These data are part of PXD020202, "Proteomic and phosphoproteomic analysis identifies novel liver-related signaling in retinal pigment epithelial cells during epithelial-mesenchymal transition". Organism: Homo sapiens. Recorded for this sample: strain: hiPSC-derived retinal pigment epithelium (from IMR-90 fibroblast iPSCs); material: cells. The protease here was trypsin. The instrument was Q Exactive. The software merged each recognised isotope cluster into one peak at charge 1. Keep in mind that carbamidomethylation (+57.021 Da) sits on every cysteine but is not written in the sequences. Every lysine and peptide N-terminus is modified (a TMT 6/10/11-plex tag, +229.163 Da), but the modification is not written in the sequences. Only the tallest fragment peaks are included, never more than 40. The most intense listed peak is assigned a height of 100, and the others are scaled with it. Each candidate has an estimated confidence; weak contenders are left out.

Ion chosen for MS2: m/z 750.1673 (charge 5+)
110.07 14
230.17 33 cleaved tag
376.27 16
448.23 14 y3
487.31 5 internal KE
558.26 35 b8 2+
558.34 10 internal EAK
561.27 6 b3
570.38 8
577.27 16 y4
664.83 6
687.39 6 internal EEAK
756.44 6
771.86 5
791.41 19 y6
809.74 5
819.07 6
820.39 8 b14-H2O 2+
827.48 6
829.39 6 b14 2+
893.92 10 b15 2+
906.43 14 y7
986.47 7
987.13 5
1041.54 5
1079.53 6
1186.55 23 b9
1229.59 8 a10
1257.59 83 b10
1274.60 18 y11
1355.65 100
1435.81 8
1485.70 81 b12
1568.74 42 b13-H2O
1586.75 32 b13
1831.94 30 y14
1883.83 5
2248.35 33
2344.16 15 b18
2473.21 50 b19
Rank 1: SDEPARDDAAVETAEEAKEPAEADITELCR
Confidence in the match: 99%
Alternative assignments: none in contention
Chemical formula: C149[13C]8H254N40[15N]2O61S; Monoisotopic mass: 3745.7994 Da; Matched intensity: 70%; Bonds covered: 15 of 29; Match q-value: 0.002; Taxon: Homo sapiens